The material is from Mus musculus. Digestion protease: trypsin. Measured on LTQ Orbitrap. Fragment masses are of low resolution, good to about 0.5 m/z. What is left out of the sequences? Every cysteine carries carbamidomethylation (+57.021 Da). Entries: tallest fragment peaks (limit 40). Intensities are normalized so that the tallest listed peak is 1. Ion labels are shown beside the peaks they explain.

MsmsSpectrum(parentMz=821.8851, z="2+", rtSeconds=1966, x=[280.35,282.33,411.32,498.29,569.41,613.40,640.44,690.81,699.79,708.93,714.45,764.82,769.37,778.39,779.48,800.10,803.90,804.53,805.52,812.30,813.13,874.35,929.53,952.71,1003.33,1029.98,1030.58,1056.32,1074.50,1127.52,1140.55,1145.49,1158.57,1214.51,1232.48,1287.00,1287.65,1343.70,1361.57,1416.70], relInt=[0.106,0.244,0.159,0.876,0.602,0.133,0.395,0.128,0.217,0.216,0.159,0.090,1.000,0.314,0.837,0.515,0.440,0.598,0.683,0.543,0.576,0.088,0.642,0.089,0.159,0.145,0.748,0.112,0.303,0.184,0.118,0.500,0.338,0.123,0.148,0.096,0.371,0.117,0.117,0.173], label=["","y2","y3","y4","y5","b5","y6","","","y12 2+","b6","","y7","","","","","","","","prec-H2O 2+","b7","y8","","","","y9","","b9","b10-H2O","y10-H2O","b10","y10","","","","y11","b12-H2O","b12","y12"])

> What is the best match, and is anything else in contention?
LLEEQTCEAASETR[Label:13C(6)]
Probability correct: 99%

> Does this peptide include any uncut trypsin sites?
Missed cleavages: none.